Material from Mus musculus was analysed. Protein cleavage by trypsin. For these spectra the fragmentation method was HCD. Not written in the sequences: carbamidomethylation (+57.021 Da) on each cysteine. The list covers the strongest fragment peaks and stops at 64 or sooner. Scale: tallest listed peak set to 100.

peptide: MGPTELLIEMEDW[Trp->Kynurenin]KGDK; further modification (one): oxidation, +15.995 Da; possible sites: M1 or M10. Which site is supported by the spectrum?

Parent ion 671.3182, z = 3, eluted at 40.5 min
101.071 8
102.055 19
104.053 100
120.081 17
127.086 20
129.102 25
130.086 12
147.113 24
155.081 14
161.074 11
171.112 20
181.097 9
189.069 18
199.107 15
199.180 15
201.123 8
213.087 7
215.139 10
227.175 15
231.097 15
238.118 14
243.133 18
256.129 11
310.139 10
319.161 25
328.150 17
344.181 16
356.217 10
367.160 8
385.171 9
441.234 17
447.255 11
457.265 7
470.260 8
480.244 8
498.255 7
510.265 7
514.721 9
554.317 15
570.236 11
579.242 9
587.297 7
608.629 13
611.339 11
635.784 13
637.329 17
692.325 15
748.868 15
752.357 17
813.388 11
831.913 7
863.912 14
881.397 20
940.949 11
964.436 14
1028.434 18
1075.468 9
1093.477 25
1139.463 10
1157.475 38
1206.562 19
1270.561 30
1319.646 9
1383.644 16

The modification is assigned to M10: MGPTELLIEM[Oxidation]EDW[Trp->Kynurenin]KGDK. Putting the modification on M10 matches y8 at 1028.434, y9 at 1157.475 and y10 at 1270.561; putting it on M1 does not.

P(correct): 90%
Interpreted peaks: 102.055 is immonium E; 104.053 is immonium M; 127.086 is int(GP-CO); 129.102 is y1-H2O; 130.086 is y1-NH3; 147.113 is y1; 155.081 is int(GP); 161.074 is a2; 171.112 is int(PT-CO); 181.097 is int(PT-H2O); 189.069 is b2; 199.107 is int(PT); 199.180 is int(LL-CO); 213.087 is int(TE-H2O); 215.139 is int(EL-CO); 227.175 is int(LL); 231.097 is int(TE); 238.118 is int(GPT-H2O); 243.133 is int(EL); 256.129 is int(GPT); 310.139 is int(PTE-H2O); 319.161 is y3; 328.150 is int(PTE); 344.181 is int(TEL); 356.217 is int(ELL); 385.171 is int(GPTE); 441.234 is int(PTEL); 447.255 is y4; 457.265 is int(TELL); 514.721 is y8 2+; 554.317 is int(PTELL); 570.236 is y9-H2O 2+; 579.242 is y9 2+; 608.629 is y15 3+; 635.784 is y10 2+; 637.329 is y5; 692.325 is y11 2+; 748.868 is y12 2+; 752.357 is y6; 813.388 is y13 2+; 831.913 is y14-CH4SO 2+; 863.912 is y14 2+; 881.397 is y7; 940.949 is y16 2+; 964.436 is y8-CH4SO; 1028.434 is y8; 1093.477 is y9-CH4SO; 1139.463 is y9-H2O; 1157.475 is y9; 1206.562 is y10-CH4SO; 1270.561 is y10; 1319.646 is y11-CH4SO; 1383.644 is y11